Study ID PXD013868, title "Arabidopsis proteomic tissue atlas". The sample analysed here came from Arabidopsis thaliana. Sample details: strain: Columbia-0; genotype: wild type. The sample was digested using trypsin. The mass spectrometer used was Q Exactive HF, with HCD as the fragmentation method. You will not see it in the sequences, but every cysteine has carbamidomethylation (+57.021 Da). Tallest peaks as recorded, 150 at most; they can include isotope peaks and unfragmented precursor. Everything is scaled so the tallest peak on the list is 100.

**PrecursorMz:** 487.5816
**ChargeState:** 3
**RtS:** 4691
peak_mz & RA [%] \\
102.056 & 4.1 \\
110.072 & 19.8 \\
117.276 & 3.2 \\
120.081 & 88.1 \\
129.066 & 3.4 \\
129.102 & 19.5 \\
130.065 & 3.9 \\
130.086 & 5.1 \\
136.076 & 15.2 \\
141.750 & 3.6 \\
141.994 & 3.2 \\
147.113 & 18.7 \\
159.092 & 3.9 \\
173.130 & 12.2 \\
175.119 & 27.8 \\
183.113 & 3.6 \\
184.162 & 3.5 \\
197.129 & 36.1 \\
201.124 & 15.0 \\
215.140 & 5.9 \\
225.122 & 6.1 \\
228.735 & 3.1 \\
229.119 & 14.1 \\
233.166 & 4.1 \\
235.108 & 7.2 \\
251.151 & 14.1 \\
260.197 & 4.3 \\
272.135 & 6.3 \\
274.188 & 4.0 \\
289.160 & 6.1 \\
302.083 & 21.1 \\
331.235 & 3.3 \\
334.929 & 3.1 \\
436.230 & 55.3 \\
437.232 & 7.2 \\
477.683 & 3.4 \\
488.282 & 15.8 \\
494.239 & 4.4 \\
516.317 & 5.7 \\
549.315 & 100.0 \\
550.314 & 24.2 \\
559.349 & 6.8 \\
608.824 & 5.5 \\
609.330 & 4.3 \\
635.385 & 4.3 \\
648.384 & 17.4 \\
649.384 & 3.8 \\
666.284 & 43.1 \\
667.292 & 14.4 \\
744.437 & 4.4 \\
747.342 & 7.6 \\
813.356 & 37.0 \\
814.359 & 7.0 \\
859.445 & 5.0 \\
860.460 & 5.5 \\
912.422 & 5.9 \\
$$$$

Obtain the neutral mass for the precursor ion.
The calculation (m/z − 1.00728) × 3 returns 1459.723 Da.

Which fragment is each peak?
175.119 → y1 +R
289.160 → y2 +N
436.230 → y3 +F
549.315 → y4 +L
648.384 → y5 +V
251.151 → b2 +HL
494.239 → b4 +QD
666.284 → b6 +GD
813.356 → b7 +F
912.422 → b8 +V
272.135 → y2-NH3
110.072 → Imm-H
120.081 → Imm-F
437.232 → y3 M+1
550.314 → y4 M+1
649.384 → y5 M+1
667.292 → b6 M+1
814.359 → b7 M+1

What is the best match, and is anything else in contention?
HLQDGDFVLFNR - 99%

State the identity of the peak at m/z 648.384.
m/z 648.384 is assigned as y5, that is, the last 5 residues (VLFNR), charge 1+.

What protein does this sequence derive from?
DNA-directed RNA polymerase II subunit RPB1 (NRPB1, P18616), residues 449 to 460 (other genes whose proteins hold it: 1).